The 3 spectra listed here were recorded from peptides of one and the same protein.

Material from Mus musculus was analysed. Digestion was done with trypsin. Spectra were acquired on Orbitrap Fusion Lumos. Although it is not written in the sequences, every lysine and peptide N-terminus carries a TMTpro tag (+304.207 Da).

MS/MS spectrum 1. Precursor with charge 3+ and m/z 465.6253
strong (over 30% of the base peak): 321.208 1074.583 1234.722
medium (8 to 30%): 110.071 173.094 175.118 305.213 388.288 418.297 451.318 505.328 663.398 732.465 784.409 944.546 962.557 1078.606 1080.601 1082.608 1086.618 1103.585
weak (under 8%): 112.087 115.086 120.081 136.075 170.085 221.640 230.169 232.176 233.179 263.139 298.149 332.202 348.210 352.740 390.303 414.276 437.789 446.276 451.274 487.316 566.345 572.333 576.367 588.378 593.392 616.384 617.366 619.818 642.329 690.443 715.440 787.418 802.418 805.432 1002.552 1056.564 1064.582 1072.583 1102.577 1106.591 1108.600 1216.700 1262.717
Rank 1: LSARPDK, 0.98
Labelled peaks: {"112.087": "immonium R-NH3", "305.213": "cleaved tag", "332.202": "y3++", "390.303": "a1", "418.297": "b1", "451.318": "y1", "487.316": "b2-H2O", "505.328": "b2", "566.345": "y2", "576.367": "b3", "663.398": "y3", "715.440": "b4-NH3", "732.465": "b4", "944.546": "b6"}

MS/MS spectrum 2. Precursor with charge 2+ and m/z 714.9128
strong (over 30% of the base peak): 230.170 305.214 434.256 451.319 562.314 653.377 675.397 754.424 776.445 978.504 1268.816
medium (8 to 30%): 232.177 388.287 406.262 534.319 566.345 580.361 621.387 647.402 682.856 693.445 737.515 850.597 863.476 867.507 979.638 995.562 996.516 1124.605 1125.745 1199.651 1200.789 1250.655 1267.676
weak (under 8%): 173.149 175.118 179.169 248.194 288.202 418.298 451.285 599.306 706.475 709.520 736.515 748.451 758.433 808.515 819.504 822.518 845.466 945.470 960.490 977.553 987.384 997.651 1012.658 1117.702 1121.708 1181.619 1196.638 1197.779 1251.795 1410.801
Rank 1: EQLTSDK, 0.99
Labelled peaks: {"305.214": "cleaved tag", "406.262": "a1", "434.256": "b1", "451.319": "y1", "534.319": "a2", "562.314": "b2", "566.345": "y2", "647.402": "a3", "653.377": "y3", "675.397": "b3", "748.451": "a4", "754.424": "y4", "758.433": "b4-H2O", "776.445": "b4", "845.466": "b5-H2O", "863.476": "b5", "867.507": "y5", "960.490": "b6-H2O", "977.553": "y6-H2O", "978.504": "b6", "995.562": "y6"}

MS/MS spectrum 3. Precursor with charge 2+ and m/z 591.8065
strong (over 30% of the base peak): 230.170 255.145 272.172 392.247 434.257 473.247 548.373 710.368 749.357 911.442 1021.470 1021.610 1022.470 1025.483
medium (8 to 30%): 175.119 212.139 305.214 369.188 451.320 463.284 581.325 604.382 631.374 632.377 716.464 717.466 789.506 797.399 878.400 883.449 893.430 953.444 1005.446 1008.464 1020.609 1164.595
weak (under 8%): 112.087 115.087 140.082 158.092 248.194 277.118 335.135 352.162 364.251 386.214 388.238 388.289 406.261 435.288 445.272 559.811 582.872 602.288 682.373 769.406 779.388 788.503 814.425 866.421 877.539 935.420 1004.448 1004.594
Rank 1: EFESNPR, 0.99
Labelled peaks: {"112.087": "immonium R-NH3", "158.092": "y1-NH3", "175.119": "y1", "255.145": "y2-NH3", "272.172": "y2", "305.214": "cleaved tag", "369.188": "y3-NH3", "386.214": "y3", "406.261": "a1", "434.257": "b1", "473.247": "y4", "581.325": "b2", "602.288": "y5", "682.373": "a3", "710.368": "b3", "749.357": "y6", "769.406": "a4", "779.388": "b4-H2O", "797.399": "b4", "883.449": "a5", "893.430": "b5-H2O", "911.442": "b5"}

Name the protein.
Integrin alpha-8 (Itga8, A2ARA8).

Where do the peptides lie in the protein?
EFESNPR (348-354), LSARPDK (652-658), EQLTSDK (1052-1058).

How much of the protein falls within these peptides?
2% coverage, from 21 of 1062 residues.